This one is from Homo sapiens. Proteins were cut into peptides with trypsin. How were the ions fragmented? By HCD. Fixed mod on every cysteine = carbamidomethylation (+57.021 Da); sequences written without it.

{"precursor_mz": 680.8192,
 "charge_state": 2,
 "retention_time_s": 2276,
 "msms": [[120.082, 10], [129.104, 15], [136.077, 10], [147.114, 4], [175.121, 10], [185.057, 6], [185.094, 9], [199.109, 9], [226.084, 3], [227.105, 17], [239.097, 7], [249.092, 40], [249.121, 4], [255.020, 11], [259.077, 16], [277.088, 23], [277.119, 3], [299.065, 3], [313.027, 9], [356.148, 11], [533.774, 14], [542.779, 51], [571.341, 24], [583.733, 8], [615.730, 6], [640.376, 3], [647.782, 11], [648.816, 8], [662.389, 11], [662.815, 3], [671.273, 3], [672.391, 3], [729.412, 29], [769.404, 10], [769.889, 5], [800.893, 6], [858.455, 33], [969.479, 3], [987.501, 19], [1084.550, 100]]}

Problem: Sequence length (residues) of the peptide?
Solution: The peptide has 11 residues.

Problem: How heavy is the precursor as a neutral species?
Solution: Multiplying (m/z − 1.00728) by 2 gives a neutral mass of 1359.624 Da.

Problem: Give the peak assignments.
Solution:
175.12  y1
199.11  internal-TP
227.11  internal-EP
249.09  a2
259.08  b2-H2O
277.09  b2
356.15  internal-EPE
533.77  y9-H2O^2+
542.78  y9^2+
571.34  y4
672.39  y5
729.41  y6
858.46  y7
969.48  y8-H2O
987.50  y8
1084.55  y9

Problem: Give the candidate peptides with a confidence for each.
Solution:
* M(ox)EPEEGTPLWR 99%

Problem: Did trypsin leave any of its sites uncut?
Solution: Missed cleavages: none.

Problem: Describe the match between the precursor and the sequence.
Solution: Against the calculated m/z of 680.8137, the error is +8.0 ppm.

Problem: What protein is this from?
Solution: COMM domain-containing protein 8 (COMMD8, Q9NX08), residues 1 to 11.

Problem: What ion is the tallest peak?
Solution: The peak at m/z 1084.550 is y9: the last 9 residues (PEEGTPLWR), charge 1+.